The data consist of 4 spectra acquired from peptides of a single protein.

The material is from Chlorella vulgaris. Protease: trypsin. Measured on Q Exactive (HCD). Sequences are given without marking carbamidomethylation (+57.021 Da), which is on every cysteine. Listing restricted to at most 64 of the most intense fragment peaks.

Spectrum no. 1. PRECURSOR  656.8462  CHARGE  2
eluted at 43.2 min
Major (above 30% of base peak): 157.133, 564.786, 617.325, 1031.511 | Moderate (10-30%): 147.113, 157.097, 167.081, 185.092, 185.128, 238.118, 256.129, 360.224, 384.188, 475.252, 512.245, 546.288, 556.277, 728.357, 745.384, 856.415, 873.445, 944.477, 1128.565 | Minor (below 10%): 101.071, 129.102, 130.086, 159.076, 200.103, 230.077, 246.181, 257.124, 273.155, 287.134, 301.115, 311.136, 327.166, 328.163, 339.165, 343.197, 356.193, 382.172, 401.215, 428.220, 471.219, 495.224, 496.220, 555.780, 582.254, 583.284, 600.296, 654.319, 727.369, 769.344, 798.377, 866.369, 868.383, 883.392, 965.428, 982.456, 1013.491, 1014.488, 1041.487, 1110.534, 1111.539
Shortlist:
- ALPSAQQAADNVK, 99%
Fragment assignments: 101.07 [immonium Q], 129.10 [y1-18], 130.09 [y1-17], 147.11 [y1], 157.10 [internal PS-28], 157.13 [a2], 159.08 [internal SA], 167.08 [internal PS-18], 185.09 [internal PS], 185.13 [b2], 200.10 [internal AQ], 230.08 [internal DN], 238.12 [internal PSA-18], 246.18 [y2], 256.13 [internal PSA], 257.12 [internal QQ], 287.13 [internal SAQ], 301.12 [internal ADN], 328.16 [internal AQQ], 343.20 [y3-17], 360.22 [y3], 384.19 [internal PSAQ], 428.22 [y8-18^2], 475.25 [y4], 512.25 [internal PSAQQ], 546.29 [y5], 555.78 [y11-18^2], 556.28 [y11-17^2], 564.79 [y11^2], 583.28 [internal PSAQQA], 600.30 [y6-17], 617.33 [y6], 727.37 [y7-18], 728.36 [y7-17], 745.38 [y7], 856.42 [y8-17], 873.45 [y8], 944.48 [y9], 1014.49 [y10-17], 1031.51 [y10], 1111.54 [y11-17], 1128.57 [y11]

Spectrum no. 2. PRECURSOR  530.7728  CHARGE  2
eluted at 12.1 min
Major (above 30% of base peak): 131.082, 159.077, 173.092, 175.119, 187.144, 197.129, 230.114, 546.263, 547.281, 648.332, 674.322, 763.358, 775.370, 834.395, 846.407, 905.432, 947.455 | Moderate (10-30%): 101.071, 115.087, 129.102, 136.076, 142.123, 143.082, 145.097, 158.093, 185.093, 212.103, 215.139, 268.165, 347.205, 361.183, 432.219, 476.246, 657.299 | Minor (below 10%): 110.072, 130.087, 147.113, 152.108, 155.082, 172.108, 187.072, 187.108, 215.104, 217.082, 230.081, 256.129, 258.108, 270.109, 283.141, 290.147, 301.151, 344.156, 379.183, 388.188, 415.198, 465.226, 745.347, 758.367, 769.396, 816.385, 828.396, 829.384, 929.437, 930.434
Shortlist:
- ITATQNAADR, 99%
Fragment assignments: 101.07 [immonium Q], 115.09 [internal AA-28], 143.08 [internal AA], 145.10 [internal TA-28], 155.08 [internal TA-18], 158.09 [y1-17], 159.08 [internal AD-28], 173.09 [internal TA], 175.12 [y1], 187.07 [internal AD], 187.14 [a2], 197.13 [b2-18], 212.10 [internal TQ-18], 215.14 [b2], 230.11 [internal TQ], 258.11 [internal AAD], 268.17 [b3-18], 283.14 [internal ATQ-18], 290.15 [y2], 301.15 [internal ATQ], 344.16 [y3-17], 361.18 [y3], 379.18 [y7-18^2], 388.19 [y7^2], 415.20 [y4-17], 432.22 [y4], 465.23 [y9-18^2], 546.26 [y5], 657.30 [y6-17], 674.32 [y6], 775.37 [y7], 828.40 [y8-18], 829.38 [y8-17], 846.41 [y8], 929.44 [y9-18], 930.43 [y9-17], 947.46 [y9]

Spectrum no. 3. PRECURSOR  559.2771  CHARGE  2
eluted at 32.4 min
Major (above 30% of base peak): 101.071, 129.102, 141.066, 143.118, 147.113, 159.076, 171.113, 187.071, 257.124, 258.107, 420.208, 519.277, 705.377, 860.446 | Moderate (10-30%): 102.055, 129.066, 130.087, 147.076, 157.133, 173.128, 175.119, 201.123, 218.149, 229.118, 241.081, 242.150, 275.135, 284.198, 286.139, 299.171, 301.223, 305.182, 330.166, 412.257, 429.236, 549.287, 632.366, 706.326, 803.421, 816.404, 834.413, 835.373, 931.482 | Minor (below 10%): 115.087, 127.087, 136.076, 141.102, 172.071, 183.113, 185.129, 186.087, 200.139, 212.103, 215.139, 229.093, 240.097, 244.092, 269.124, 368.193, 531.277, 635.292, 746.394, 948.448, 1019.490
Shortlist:
- ADAGGNLVDSAK, 99%
Fragment assignments: 101.07 [internal AG-28], 129.07 [internal AG], 129.10 [y1-18], 130.09 [y1-17], 147.11 [y1], 159.08 [a2], 172.07 [internal GN], 186.09 [internal AGG], 187.07 [b2], 200.14 [y2-18], 201.12 [y2-17], 218.15 [y2], 229.09 [internal GGN], 240.10 [b3-18], 244.09 [internal DAG], 258.11 [b3], 305.18 [y3], 420.21 [y4], 519.28 [y5], 632.37 [y6], 746.39 [y7], 803.42 [y8], 860.45 [y9], 931.48 [y10]

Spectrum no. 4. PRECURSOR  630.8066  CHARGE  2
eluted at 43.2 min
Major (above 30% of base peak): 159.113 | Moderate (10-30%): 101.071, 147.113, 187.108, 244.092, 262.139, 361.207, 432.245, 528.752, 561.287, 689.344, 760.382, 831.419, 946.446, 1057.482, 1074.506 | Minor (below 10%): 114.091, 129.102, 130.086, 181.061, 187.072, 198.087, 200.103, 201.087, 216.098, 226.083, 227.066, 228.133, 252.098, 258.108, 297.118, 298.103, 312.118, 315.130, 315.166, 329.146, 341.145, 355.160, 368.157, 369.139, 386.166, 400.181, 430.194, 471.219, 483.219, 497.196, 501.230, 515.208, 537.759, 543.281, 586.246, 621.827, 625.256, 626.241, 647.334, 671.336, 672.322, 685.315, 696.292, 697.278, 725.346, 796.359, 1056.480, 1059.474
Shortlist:
- SVQDAAQEAVDK, 99%
Fragment assignments: 101.07 [immonium Q], 129.10 [y1-18], 130.09 [y1-17], 147.11 [y1], 159.11 [a2], 187.07 [internal DA], 187.11 [b2], 200.10 [internal AQ], 201.09 [internal EA], 216.10 [internal QD-28], 228.13 [internal VQ], 244.09 [internal QD], 258.11 [internal QE], 262.14 [y2], 315.13 [internal QDA], 315.17 [b3], 329.15 [internal AQE], 361.21 [y3], 386.17 [internal QDAA], 400.18 [internal AAQE], 430.19 [b4], 432.25 [y4], 483.22 [b5-18], 501.23 [b5], 528.75 [y10-18^2], 537.76 [y10^2], 543.28 [y5-18], 561.29 [y5], 671.34 [y6-18], 672.32 [y6-17], 689.34 [y6], 760.38 [y7], 831.42 [y8], 946.45 [y9], 1057.48 [y10-17], 1074.51 [y10]

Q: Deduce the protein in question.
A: Antifreeze protein (D9Q98_007843, A0A9D4THP8).

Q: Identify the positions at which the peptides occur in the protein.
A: ALPSAQQAADNVK (200-212), SVQDAAQEAVDK (422-433), ITATQNAADR (475-484), ADAGGNLVDSAK (538-549).

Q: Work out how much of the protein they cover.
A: They cover 8% of the protein, 47 of its 597 residues.